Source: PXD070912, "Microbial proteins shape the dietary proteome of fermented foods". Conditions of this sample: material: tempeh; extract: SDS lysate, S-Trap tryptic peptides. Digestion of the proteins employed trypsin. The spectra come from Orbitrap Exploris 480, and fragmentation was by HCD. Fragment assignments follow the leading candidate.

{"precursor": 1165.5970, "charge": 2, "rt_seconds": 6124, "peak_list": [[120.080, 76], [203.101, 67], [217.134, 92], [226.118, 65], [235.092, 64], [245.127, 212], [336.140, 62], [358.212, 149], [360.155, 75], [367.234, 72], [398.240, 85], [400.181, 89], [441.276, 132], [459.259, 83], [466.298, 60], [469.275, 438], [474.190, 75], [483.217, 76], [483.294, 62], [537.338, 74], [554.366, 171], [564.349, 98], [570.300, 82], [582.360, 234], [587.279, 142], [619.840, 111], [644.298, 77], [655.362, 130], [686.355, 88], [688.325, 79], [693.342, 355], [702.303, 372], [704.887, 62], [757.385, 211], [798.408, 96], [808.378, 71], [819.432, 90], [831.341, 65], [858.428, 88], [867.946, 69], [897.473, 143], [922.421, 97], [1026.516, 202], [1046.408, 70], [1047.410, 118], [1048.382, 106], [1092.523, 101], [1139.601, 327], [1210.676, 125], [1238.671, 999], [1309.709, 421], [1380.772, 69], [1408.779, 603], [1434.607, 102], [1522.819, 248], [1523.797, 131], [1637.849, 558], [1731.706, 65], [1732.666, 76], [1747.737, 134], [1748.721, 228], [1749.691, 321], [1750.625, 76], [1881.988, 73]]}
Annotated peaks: 235.092 is y2 +TD, 336.140 is y3 +T, 693.342 is y6 +PFI, 808.378 is y7 +D, 922.421 is y8 +N, 1092.523 is y10 +AV, 798.408 is b7, 897.473 is b8 +V, 1026.516 is b9 +E, 1139.601 is b10 +L, 570.300 is b10(2+), 1238.671 is b11 +V, 619.840 is b11(2+), 1309.709 is b12 +A, 655.362 is b12(2+), 1408.779 is b13 +V, 704.887 is b13(2+), 1522.819 is b14 +N, 1637.849 is b15 +D, 819.432 is b15(2+), 867.946 is b16(2+) +P, 1881.988 is b17 +F, 1210.676 is a11, 203.101 is internal-TT, 217.134 is internal-PF-CO, 245.127 is internal-PF, 358.212 is internal-PFI, 360.155 is internal-DPF, 400.181 is internal-AVND, 459.259 is internal-PFIT, 120.080 is immonium F
Call: VALQRDDVELVAVNDPFITTD
Conf.: high, 99%
PTMs: none | Formula: C102H164N26O36 | Calculated mass: 2329.1802 Da | Precursor mass error: -0.3 ppm | Cleavages seen: 13 of 20 | Measured neutral mass: 2329.179 Da | Peptide ends: one end was not made by the enzyme | Residues the ladder does not order: V1-D7, T20-D21